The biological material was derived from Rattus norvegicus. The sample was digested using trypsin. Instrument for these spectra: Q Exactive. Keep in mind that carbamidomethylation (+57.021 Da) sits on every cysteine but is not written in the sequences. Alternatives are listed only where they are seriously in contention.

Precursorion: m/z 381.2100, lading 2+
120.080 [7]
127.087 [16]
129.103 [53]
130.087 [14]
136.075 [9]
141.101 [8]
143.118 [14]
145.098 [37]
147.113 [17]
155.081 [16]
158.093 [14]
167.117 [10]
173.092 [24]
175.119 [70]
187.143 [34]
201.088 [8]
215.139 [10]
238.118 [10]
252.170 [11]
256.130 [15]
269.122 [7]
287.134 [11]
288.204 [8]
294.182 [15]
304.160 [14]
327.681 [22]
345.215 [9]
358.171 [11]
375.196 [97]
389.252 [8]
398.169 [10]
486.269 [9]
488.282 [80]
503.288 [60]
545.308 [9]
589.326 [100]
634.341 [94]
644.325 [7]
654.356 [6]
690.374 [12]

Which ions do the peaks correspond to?
175.12 y1
304.16 y2
375.20 y3
488.28 y4
589.33 y5
690.37 y6
173.09 b2
158.09 y1-NH3
287.13 y2-NH3
358.17 y3-NH3
155.08 b2-H2O
256.13 b3-H2O
145.10 a2
187.14 TL-CO internal
201.09 AE internal
215.14 TL internal

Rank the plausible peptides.
ATTLAER [almost certain]

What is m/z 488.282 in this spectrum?
At m/z 488.282 the ion is y4, which denotes the last 4 residues (LAER), charge 1+.

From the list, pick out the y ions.
y1, y2, y3, y4, y5 and y6.

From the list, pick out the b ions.
b2.

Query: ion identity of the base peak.
m/z 589.326: y5, the last 5 residues (TLAER), charge 1+.